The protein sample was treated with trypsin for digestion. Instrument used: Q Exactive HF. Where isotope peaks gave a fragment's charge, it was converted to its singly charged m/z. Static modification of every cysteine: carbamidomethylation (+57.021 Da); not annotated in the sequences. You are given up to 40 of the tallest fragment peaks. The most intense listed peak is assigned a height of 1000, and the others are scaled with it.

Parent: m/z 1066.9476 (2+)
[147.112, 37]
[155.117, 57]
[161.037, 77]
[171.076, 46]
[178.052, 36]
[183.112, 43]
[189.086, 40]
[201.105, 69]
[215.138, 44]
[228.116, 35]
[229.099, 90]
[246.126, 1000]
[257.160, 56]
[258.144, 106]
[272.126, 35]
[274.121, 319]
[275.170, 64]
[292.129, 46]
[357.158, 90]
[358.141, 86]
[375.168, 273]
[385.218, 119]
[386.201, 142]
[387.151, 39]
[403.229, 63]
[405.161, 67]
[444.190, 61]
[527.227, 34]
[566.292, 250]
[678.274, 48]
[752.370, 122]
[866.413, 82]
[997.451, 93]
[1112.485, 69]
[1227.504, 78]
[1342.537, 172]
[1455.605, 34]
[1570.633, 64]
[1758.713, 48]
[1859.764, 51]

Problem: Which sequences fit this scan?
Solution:
- CITSTDIDDDMNWYQQK: 0.99

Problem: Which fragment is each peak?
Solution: 147.112 y1, 171.076 int TS-H2O, 189.086 int TS, 215.138 int IT, 246.126 a2, 257.160 y2-H2O, 258.144 y2-NH3, 274.121 b2, 275.170 y2, 292.129 int YQ, 357.158 b3-H2O, 375.168 b3, 385.218 y3-H2O, 386.201 y3-NH3, 403.229 y3, 405.161 int TSTD, 444.190 b4-H2O, 566.292 y4, 678.274 b6, 752.370 y5, 866.413 y6, 997.451 y7, 1112.485 y8, 1227.504 y9, 1342.537 y10, 1455.605 y11, 1570.633 y12, 1758.713 y14, 1859.764 y15

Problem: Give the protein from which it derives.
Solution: Immunoglobulin kappa variable 17-121 (Igkv17-121, A0A0G2JFA8), residues 45 to 61 (shared; other genes: 1).

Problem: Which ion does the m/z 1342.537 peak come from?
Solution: At m/z 1342.537 the ion is y10, which denotes the last 10 residues (DDDMNWYQQK), charge 1+.

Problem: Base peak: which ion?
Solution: m/z 246.126 is labelled a2, which refers to the first 2 residues (CI), charge 1+, minus CO.